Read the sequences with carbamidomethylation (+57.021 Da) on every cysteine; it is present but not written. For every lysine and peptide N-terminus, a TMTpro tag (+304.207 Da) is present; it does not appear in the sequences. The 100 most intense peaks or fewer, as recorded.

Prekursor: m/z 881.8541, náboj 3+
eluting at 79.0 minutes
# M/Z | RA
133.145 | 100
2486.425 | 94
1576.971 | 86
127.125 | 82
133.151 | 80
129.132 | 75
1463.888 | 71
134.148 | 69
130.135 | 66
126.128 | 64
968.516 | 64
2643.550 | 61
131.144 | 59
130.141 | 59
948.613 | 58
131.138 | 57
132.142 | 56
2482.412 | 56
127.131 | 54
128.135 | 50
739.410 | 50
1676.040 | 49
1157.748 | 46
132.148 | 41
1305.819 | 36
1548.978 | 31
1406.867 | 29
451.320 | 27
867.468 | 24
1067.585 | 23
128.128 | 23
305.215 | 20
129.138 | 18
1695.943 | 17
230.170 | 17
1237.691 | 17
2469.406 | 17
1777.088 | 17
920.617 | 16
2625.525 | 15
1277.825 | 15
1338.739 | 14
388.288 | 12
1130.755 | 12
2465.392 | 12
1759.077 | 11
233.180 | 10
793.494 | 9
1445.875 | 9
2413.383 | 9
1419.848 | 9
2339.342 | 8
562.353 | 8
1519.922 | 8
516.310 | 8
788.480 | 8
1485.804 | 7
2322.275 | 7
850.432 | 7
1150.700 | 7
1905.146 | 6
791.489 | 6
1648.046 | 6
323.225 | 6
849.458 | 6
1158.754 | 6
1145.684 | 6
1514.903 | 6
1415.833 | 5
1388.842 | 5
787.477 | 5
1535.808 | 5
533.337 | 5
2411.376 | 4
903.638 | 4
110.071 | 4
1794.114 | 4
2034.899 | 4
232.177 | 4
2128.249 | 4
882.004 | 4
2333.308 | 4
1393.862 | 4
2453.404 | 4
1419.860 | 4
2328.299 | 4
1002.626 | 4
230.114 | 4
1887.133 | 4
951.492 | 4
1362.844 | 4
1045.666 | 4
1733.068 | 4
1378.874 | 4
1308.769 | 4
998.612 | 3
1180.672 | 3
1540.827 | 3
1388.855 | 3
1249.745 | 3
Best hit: PNKPLFTGLVTQCQK
Estimated confidence: 99%
PTMs: only the fixed ones; Calculated mass: 2642.5400 Da; Intensity explained: 78%; Backbone bonds with an ion: 12 of 14; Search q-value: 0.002; Precursor neutral mass: 2642.540 Da
Fragment matches: reporter ion at 133.145, b9 at 1576.971, reporter ion at 127.125, reporter ion at 133.151, reporter ion at 129.132, b8 at 1463.888, reporter ion at 134.148, reporter ion at 130.135, reporter ion at 126.128, y5 at 968.516, prec at 2643.550, reporter ion at 131.144, reporter ion at 130.141, b3 at 948.613, reporter ion at 131.138, reporter ion at 132.142, reporter ion at 127.131, reporter ion at 128.135, y3 at 739.410, b10 at 1676.040, reporter ion at 132.148, b6 at 1305.819, a9 at 1548.978, b7 at 1406.867, y1 at 451.320, y4 at 867.468, y6 at 1067.585, reporter ion at 128.128, tag ion at 305.215, reporter ion at 129.138, y12 at 1695.943, y8 at 1237.691, b11 at 1777.088, a3 at 920.617, a6 at 1277.825, y9 at 1338.739, b11-H2O at 1759.077, b8-H2O at 1445.875, y2-NH3 at 562.353, b2 at 516.310, y10 at 1485.804, b12 at 1905.146, a10 at 1648.046, y4-H2O at 849.458, y13 at 2128.249, int. TQ at 230.114, b12-H2O at 1887.133, y5-NH3 at 951.492, b4 at 1045.666, a7 at 1378.874, y7 at 1180.672, b7-H2O at 1388.855

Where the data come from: Derived from Rattus norvegicus. The sample: material: hippocampus; time: young adult (8 weeks old at start); tmt mix: ethanol gavage and water gavage rats; fraction: 1. Proteins were digested with trypsin. Acquisition instrument: Q Exactive HF.